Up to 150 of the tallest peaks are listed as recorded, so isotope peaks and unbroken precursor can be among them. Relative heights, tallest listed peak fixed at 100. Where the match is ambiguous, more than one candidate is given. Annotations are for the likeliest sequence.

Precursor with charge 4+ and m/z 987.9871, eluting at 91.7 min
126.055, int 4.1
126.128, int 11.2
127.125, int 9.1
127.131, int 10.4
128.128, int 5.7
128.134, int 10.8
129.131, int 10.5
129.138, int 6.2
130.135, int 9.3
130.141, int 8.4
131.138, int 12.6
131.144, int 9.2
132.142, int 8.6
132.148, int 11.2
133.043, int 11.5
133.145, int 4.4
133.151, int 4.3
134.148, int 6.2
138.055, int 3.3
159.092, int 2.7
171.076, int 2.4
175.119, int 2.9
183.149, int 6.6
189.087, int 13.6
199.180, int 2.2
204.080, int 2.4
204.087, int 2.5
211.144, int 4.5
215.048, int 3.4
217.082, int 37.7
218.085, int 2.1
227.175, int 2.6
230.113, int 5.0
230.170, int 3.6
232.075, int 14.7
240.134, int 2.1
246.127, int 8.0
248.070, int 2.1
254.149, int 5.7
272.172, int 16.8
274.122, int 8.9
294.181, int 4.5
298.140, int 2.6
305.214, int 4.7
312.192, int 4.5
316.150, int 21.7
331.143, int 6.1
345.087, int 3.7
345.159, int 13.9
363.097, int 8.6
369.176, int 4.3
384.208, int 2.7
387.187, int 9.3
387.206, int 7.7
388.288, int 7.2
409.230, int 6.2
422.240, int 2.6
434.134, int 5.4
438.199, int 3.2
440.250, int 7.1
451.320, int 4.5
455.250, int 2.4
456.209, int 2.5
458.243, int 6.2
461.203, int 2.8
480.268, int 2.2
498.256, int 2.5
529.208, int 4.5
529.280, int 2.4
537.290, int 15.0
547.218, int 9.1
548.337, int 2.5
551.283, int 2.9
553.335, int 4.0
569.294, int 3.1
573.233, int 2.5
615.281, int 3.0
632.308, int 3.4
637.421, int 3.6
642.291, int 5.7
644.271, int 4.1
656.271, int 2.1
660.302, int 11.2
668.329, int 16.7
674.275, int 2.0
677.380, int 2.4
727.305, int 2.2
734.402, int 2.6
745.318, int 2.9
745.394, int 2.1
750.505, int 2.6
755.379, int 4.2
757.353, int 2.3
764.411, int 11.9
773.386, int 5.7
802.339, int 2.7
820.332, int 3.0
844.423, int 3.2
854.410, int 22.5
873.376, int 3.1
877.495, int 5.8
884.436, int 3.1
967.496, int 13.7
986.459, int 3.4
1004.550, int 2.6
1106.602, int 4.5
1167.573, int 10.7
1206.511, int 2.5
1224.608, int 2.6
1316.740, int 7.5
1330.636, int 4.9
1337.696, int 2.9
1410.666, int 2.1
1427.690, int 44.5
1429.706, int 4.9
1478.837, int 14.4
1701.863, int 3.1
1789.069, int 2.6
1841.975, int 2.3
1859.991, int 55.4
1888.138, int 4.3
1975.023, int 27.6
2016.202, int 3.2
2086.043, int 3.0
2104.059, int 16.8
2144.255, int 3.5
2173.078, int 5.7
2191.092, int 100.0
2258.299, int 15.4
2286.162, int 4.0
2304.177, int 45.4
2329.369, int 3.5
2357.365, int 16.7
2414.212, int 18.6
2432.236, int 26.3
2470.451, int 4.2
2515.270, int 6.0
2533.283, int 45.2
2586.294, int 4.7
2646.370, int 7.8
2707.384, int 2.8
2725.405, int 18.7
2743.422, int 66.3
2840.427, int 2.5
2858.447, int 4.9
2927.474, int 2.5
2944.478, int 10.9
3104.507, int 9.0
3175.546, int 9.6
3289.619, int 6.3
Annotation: tag reporter at 126.128 | tag reporter at 127.125 | tag reporter at 127.131 | tag reporter at 128.128 | tag reporter at 128.134 | tag reporter at 129.131 | tag reporter at 129.138 | tag reporter at 130.135 | tag reporter at 130.141 | tag reporter at 131.138 | tag reporter at 131.144 | tag reporter at 132.142 | tag reporter at 132.148 | imm(C(cam)) at 133.043 | tag reporter at 133.145 | tag reporter at 133.151 | tag reporter at 134.148 | imm(W) at 159.092 | y1 at 175.119 | int PL-CO at 183.149 | a2 at 189.087 | int LL-CO at 199.180 | int AC(cam)-CO at 204.080 | int PL at 211.144 | b2 at 217.082 | b2 13C at 218.085 | int LL at 227.175 | int TQ at 230.113 | int AC(cam) at 232.075 | int C(cam)L-CO at 246.127 | int C(cam)S at 248.070 | y2 at 272.172 | int C(cam)L at 274.122 | int PLT-H2O at 294.181 | b3-H2O at 298.140 | cleaved tag at 305.214 | int PLT at 312.192 | b3 at 316.150 | int VAC(cam) at 331.143 | int C(cam)SD-H2O at 345.087 | int AC(cam)L at 345.159 | int C(cam)SD at 363.097 | b4-H2O at 369.176 | b4 at 387.187 | int C(cam)LL at 387.206 | y3 at 409.230 | int AC(cam)SD at 434.134 | int PLTQ at 440.250 | int AC(cam)LL at 458.243 | int PYAE at 461.203 | y4 at 480.268 | b5-H2O at 529.208 | y5 at 537.290 | b5 at 547.218 | int DK(tmtpro) at 548.337 | int PLTQI at 553.335 | a6 at 632.308 | b6-H2O at 642.291 | b6 at 660.302 | y6 at 668.329 | int EDK(tmtpro) at 677.380 | a7 at 745.394 | b7-H2O at 755.379 | int SEDK(tmtpro) at 764.411 | b7 at 773.386 | b8 at 844.423 | y7 at 854.410 | y8 at 967.496 | y10 at 1167.573 | b11 at 1206.511 | y11 at 1330.636 | y12-NH3 at 1410.666 | y12 at 1427.690 | y27 2+ at 1701.863 | y13-H2O at 1841.975 | y13 at 1859.991 | y14 at 1975.023 | y15-H2O at 2086.043 | y15 at 2104.059 | y16-H2O at 2173.078 | y16 at 2191.092 | y17-H2O at 2286.162 | y17 at 2304.177 | y18-H2O at 2414.212 | y18 at 2432.236 | y19-H2O at 2515.270 | y19 at 2533.283 | y20 at 2646.370 | y21-H2O at 2725.405 | y21 at 2743.422 | y22-H2O at 2840.427 | y22 at 2858.447 | y23-H2O at 2927.474 | y26 at 3289.619
Peptide candidates:
* SEVAC(cam)LLAC(cam)SDPLTQISEDK(tmtpro)PYAELWMGAHPR (confidence 0.99)
Modifications: carbamidomethylation on C5, carbamidomethylation on C9 and a TMTpro tag on K20
From protein: Mannose-6-phosphate isomerase (Mpi, Q68FX1)
Protein positions: 25-56
Organism: Rattus norvegicus

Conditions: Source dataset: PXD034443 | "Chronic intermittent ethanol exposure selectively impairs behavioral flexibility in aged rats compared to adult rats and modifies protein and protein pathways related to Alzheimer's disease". The sample derives from Rattus norvegicus. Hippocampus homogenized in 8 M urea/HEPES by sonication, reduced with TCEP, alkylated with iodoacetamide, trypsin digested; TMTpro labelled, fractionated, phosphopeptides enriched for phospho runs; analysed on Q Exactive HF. Conditions of this sample: material: hippocampus; time: young adult (8 weeks old at start); tmt mix: ethanol gavage and water gavage rats; fraction: 23. Protease: trypsin. Source instrument: Q Exactive HF.